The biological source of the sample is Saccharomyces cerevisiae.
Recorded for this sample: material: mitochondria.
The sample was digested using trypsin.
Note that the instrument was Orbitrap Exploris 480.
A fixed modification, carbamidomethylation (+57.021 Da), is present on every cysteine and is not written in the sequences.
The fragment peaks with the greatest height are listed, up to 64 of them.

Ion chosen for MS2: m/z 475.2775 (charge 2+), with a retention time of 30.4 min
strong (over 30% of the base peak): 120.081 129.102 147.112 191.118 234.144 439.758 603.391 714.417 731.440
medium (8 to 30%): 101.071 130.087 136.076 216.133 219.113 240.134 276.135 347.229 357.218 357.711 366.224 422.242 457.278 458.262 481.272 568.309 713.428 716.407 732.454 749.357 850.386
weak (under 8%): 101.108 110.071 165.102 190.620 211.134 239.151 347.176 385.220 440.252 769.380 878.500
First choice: AFQKQLSK
Conf.: confident
Alternative assignments: n/a
Mods: none
Precursor error: +1.2 ppm
Matched intensity: 76%
Backbone bonds with an ion: 6 of 7
Source protein: Prohibitin-2 (PHB2, P50085)
Precursor neutral mass: 948.540 Da
Order taken from the database: K4-Q5
Labelled peaks:
a2 191.118
immonium F 120.081
y6 731.440
y7++ 439.758
y6-NH3 714.417
y1-H2O 129.102
y1 147.112
y2 234.144
immonium Q 101.071
b2 219.113
y1-NH3 130.087
y6-NH3++ 357.711
y6-H2O 713.428
y6-H2O++ 357.218
y4-NH3 458.262
y3 347.229
y4-H2O 457.278
b6 716.407
int FQ 276.135
y2-H2O 216.133
y6++ 366.224
b3 347.176
y7 878.500
int QKQ 385.220
immonium K 101.108